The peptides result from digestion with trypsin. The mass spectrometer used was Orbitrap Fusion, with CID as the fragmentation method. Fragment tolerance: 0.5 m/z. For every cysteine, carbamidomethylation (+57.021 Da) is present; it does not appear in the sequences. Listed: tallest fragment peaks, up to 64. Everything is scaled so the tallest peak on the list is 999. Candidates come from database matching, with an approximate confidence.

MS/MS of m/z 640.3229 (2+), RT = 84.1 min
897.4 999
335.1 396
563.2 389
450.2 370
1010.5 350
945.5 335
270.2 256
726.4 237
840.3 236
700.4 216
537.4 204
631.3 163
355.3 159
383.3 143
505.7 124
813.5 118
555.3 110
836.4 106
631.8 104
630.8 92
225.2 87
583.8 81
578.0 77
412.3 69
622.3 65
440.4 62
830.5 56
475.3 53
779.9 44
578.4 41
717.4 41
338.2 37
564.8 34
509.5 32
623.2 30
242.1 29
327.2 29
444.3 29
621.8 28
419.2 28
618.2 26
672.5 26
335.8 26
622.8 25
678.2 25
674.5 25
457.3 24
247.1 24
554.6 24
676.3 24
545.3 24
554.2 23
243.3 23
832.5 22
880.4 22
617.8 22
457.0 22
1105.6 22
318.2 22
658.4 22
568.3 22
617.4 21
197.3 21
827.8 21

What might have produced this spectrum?
#1 LGVLGNYIDCR	secure, 99%

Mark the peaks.
242.1 -> a(3) | 270.2 -> b(3) | 318.2 -> y(2)-NH3 | 335.1 -> y(2) | 355.3 -> a(4) | 383.3 -> b(4) | 440.4 -> b(5) | 450.2 -> y(3) | 505.7 -> y(8)^2+ | 537.4 -> b(6)-NH3 | 545.3 -> y(4)-H2O | 554.2 -> b(6) | 555.3 -> y(9)^2+ | 563.2 -> y(4) | 583.8 -> y(10)^2+ | 631.3 -> precursor-H2O^2+ | 700.4 -> b(7)-NH3 | 717.4 -> b(7) | 726.4 -> y(5) | 813.5 -> b(8)-NH3 | 830.5 -> b(8) | 840.3 -> y(6) | 880.4 -> y(7)-NH3 | 897.4 -> y(7) | 945.5 -> b(9) | 1010.5 -> y(8) | 1105.6 -> b(10)

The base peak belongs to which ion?
At m/z 897.4: y(7), corresponding to the last 7 residues (GNYIDCR), charge 1+.

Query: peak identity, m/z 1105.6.
The peak at m/z 1105.6 is assigned to b(10), which represents the first 10 residues (LGVLGNYIDC), charge 1+.